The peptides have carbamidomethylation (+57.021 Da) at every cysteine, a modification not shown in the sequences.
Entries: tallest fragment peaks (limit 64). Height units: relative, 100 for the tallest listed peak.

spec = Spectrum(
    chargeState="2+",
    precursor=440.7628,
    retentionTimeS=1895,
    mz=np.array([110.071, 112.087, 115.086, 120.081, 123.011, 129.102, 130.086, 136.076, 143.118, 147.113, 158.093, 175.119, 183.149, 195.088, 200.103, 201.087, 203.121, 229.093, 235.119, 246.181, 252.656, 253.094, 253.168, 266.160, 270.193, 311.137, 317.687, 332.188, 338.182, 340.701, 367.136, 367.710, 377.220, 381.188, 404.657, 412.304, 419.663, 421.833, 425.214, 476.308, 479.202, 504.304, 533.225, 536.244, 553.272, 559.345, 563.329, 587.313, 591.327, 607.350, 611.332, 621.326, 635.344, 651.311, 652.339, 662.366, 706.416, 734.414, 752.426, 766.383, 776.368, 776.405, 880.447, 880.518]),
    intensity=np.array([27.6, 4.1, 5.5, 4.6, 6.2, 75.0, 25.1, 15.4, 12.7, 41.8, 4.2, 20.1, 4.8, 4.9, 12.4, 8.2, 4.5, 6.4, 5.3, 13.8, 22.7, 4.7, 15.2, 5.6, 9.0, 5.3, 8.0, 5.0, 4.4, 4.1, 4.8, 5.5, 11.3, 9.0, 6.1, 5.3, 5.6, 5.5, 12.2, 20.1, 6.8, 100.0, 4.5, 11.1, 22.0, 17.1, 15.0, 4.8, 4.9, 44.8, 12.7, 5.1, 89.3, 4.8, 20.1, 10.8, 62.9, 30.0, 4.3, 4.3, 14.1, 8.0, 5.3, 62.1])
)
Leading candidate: IRPHMVK (confidence 75%)
Observed mass: 879.511 Da
Assignments: {"504.304": "b4+", "635.344": "b5+", "129.102": "y1-H2O+", "706.416": "a6+", "880.518": "precursor+", "607.350": "a5+", "147.113": "y1+", "734.414": "b6+", "110.071": "immonium H", "130.086": "y1-NH3+", "252.656": "b4++", "476.308": "a4+", "253.168": "b2-NH3+", "246.181": "y2+", "611.332": "y5+", "377.220": "y3+", "270.193": "b2+", "367.710": "b6++", "112.087": "immonium R-NH3"}

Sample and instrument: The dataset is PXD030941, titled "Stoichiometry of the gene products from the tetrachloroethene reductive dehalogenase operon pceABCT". Proteins were subjected to digestion with trypsin. What were the spectra measured on? Orbitrap Exploris 480.